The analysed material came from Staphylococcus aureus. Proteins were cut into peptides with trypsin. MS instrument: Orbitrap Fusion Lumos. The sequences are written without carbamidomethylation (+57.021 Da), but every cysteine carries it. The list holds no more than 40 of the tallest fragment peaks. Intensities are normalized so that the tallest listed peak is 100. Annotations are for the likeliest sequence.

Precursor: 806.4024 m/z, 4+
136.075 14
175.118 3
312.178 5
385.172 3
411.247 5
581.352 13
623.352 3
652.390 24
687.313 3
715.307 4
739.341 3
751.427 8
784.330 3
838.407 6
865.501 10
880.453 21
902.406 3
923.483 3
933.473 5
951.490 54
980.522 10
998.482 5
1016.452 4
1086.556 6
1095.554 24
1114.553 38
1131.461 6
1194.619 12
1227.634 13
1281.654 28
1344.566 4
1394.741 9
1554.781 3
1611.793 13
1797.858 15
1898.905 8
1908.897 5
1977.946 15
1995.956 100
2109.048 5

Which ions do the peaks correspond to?
175.118 y1 +R, 312.178 y2 +H, 411.247 y3 +V, 581.352 y5 +GL, 652.390 y6 +A, 865.501 y8 +NV, 980.522 y9 +D, 1095.554 y10 +D, 1194.619 y11 +V, 1281.654 y12 +S, 1394.741 y13 +L, 1554.781 y14 +C, 1797.858 y17 +GEG, 1898.905 y18 +T, 1995.956 y19 +P, 998.482 y19 2+, 2109.048 y20 +L, 623.352 b6, 880.453 b8 +QE, 951.490 b9 +A, 1114.553 b10 +Y, 1227.634 b11 +L, 1611.793 b15, 1977.946 y19-H2O, 933.473 b9-H2O, 1086.556 a10, 385.172 internal PTGE, 136.075 imm Y

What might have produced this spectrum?
IVSHSVQEAYLPTGEGCLSVDDNVAGLVHR
Probability correct: 99%
Competing matches: none close

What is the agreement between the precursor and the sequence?
Error in ppm: +0.9 (calculated m/z 806.4017).

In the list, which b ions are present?
b6, b8, b9, b10, b11 and b15.

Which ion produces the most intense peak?
You are looking at y19 at m/z 1995.956, which corresponds to the last 19 residues (PTGEGCLSVDDNVAGLVHR), charge 1+.

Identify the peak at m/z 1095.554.
mz=1095.554; ion=y10; description=the last 10 residues (DDNVAGLVHR), charge 1+